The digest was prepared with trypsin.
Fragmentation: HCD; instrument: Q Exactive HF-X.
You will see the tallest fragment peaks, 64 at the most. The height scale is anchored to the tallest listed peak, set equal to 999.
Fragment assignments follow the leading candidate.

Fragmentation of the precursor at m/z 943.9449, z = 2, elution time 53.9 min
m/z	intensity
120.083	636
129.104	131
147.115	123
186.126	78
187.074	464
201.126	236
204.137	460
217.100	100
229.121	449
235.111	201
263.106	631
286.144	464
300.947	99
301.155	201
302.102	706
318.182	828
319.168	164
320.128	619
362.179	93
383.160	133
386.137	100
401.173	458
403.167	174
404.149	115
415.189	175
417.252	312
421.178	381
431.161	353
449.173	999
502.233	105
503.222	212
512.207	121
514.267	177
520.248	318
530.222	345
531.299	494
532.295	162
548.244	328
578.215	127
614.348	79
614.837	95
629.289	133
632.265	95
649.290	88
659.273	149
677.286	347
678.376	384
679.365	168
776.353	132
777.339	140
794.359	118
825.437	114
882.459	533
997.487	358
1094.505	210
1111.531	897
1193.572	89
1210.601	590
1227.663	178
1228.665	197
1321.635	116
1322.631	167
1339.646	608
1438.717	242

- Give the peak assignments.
  - 147.12: y1 +K
- 204.14: y2 +G
- 318.18: y3 +N
- 417.25: y4 +V
- 531.30: y5 +N
- 825.44: y7 +FF
- 882.46: y8 +G
- 997.49: y9 +D
- 1111.53: y10 +N
- 1210.60: y11 +V
- 1339.65: y12 +E
- 1438.72: y13 +V
- 263.11: b2 +FD
- 320.13: b3 +G
- 449.17: b4 +E
- 548.24: b5 +V
- 677.29: b6 +E
- 776.35: b7 +V
- 129.10: y1-18
- 186.13: y2-18
- 301.16: y3-17
- 514.27: y5-17
- 1094.51: y10-17
- 1193.57: y11-17
- 1321.64: y12-18
- 1322.63: y12-17
- 431.16: b4-18
- 659.27: b6-18
- 235.11: a2
- 421.18: a4
- 520.25: a5
- 649.29: a6
- 187.07: int. GE
- 201.13: int. EV-28
- 229.12: int. EV
- 286.14: int. GEV
- 302.10: int. DGE
- 401.17: int. DGEV
- 415.19: int. GEVE
- 120.08: imm. F

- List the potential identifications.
  FDGEVEVNDGFFNVNGK [very high, 99%]

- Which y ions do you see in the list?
  y1, y2, y3, y4, y5, y7, y8, y9, y10, y11, y12 and y13.

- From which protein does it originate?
  Glyceraldehyde-3-phosphate dehydrogenase (gap, A0A1D2K175, Brochothrix thermosphacta), residues 54 to 70 (shared; other genes: 1).

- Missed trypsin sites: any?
  None present.